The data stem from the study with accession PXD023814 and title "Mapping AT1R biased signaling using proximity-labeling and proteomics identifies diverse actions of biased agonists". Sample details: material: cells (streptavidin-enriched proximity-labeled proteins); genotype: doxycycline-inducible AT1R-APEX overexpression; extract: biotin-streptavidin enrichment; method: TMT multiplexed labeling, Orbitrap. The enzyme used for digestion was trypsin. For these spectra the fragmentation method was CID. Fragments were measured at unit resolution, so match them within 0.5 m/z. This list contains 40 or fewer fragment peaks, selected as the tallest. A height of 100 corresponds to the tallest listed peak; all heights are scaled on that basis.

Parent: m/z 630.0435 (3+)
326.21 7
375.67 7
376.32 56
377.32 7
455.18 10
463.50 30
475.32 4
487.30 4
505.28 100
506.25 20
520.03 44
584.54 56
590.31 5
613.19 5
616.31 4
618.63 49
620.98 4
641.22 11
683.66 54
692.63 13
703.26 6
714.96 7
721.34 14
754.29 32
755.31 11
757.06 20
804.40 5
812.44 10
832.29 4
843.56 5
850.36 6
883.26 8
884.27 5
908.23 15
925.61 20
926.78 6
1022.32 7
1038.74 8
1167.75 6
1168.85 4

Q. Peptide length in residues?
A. 12 amino acid residues.

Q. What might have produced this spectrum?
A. (+229.16)-LVLQEILESEEK(+229.16)
Probability: 90%

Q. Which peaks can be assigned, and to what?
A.
y2+	505.28
b8++	584.54
y1+	376.32
b4+ or b10-H2O++	683.66
b7++	520.03
b6++	463.50
b6+	925.61
b11++	757.06
y2+ isotope	506.25
y4+	721.34
b10++	692.63
b5+	812.44
b7+	1038.74
y1+ isotope	377.32
y10-H2O++	714.96
b6+ isotope	926.78
y5+	850.36
y4-H2O+	703.26
b8+	1167.75
y3-H2O+	616.31
y2-H2O+	487.30
b8+ isotope	1168.85